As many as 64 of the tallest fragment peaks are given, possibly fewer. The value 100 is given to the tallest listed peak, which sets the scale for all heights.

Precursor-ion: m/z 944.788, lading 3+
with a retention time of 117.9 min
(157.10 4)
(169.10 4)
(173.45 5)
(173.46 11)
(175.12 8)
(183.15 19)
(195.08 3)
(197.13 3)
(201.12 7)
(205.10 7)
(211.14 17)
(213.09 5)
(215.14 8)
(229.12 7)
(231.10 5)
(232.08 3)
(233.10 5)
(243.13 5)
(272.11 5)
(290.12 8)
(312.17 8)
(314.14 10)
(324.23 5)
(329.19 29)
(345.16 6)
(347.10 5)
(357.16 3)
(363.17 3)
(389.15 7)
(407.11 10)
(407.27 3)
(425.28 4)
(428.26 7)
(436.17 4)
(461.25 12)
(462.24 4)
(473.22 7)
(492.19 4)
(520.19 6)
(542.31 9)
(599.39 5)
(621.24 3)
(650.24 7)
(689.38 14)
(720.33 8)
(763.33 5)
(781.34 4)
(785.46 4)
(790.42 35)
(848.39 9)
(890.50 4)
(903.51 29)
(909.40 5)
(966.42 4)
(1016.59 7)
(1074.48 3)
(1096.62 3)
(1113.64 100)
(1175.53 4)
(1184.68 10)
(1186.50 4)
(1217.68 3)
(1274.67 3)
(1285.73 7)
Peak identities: 175.12 = y1 +R, 329.19 = y3 +PG, 428.26 = y4 +V, 542.31 = y5 +N, 689.38 = y6 +F, 790.42 = y7 +T, 903.51 = y8 +I, 1016.59 = y9 +I, 1113.64 = y10 +P, 1184.68 = y11 +A, 1285.73 = y12 +T, 233.10 = b2 +TM, 290.12 = b3 +G, 781.34 = b7, 909.40 = b8 +Q, 966.42 = b9 +G, 1186.50 = b11 +YG, 312.17 = y3-NH3, 1096.62 = y10-NH3, 272.11 = b3-H2O, 650.24 = b6-H2O, 763.33 = b7-H2O, 205.10 = a2, 169.10 = int AP, 183.15 = int PI-CO, 197.13 = int VP, 211.14 = int PI, 213.09 = int TE-H2O, 215.14 = int IT, 231.10 = int TE, 232.08 = int C(cam)A, 324.23 = int PII, 345.16 = int C(cam)AI, 363.17 = int TFN, 425.28 = int PIIT, 436.17 = int GFC(cam)A
Interpretation: TMGFC(cam)AIQGYGMTETAPIITFNVPGR (firm)
Modifications: carbamidomethylation on C5; Theoretical neutral mass: 2831.3445 Da; Explained intensity: 72%; Taxon: Fusobacterium nucleatum; Observed mass: 2831.342 Da; Order not fixed by the main ion series: T1-M2, F4-I7, Y10-G11, M12-E14, P24-G25

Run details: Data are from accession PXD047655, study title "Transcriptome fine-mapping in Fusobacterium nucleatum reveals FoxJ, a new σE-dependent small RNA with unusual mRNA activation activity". The biological source of the sample is Fusobacterium nucleatum subsp. nucleatum ATCC 23726. The peptides result from digestion with trypsin. Fragment spectra were generated by HCD and measured on Orbitrap Fusion.